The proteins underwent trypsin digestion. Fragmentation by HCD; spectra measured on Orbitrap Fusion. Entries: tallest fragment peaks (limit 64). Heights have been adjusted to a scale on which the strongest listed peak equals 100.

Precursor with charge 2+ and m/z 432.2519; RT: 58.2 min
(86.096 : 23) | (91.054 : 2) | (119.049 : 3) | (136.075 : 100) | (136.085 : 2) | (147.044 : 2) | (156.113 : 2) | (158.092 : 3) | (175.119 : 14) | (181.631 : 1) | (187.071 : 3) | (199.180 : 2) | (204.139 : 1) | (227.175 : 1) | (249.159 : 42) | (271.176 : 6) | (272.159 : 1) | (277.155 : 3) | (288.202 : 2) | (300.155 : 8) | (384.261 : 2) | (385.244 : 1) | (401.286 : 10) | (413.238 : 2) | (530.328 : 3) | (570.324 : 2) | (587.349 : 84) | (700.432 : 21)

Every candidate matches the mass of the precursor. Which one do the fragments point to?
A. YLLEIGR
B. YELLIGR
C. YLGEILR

Option C. The b and y ion matches total 4 for A, 2 for B and 7 for C.

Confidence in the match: 0.99
Peaks accounted for:
- 86.10: immonium L/I
- 136.08: immonium Y
- 158.09: y1-NH3
- 175.12: y1
- 187.07: int. GE
- 199.18: int. IL-CO
- 227.18: int. IL
- 249.16: a2
- 271.18: y2-NH3
- 277.16: b2
- 288.20: y2
- 300.16: int. LGE
- 384.26: y3-NH3
- 401.29: y3
- 413.24: int. LGEI
- 530.33: y4
- 570.32: y5-NH3
- 587.35: y5
- 700.43: y6